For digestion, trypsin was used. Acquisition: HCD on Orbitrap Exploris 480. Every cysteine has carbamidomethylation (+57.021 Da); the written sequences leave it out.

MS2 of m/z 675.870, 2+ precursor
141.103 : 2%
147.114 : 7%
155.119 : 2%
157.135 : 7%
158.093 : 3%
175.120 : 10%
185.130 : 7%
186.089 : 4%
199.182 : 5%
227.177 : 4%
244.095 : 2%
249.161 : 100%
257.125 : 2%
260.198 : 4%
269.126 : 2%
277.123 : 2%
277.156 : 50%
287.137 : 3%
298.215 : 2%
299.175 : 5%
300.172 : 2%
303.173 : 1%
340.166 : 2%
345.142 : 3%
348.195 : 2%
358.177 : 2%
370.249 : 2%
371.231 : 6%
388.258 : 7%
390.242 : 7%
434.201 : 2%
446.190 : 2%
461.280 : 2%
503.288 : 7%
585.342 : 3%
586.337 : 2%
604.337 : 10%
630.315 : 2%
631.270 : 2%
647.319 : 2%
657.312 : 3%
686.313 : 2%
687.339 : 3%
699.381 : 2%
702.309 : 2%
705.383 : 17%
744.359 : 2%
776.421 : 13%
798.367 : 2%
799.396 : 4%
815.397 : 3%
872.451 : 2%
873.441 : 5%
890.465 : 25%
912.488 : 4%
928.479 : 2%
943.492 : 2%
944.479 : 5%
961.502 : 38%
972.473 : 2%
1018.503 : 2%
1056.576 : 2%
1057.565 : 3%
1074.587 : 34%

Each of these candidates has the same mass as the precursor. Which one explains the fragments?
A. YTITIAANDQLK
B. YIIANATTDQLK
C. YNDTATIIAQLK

YIIANATTDQLK, choice B.

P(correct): 0.99
What each peak is: y1 (147.114), IA-CO internal (157.135), AN-CO internal (158.093), IA internal (185.130), AN internal (186.089), II-CO internal (199.182), II internal (227.177), DQ internal (244.095), a2 (249.161), ANA internal (257.125), y2 (260.198), NAT-H2O internal (269.126), b2 (277.156), NAT internal (287.137), IIA internal (298.215), IAN internal (299.175), TDQ internal (345.142), ANAT internal (358.177), y3-H2O (370.249), y3-NH3 (371.231), y3 (388.258), b3 (390.242), TTDQ internal (446.190), b4 (461.280), y4 (503.288), y5 (604.337), y6 (705.383), y7 (776.421), y8-H2O (872.451), y8-NH3 (873.441), y8 (890.465), y9-H2O (943.492), y9-NH3 (944.479), y9 (961.502), y10-H2O (1056.576), y10-NH3 (1057.565), y10 (1074.587)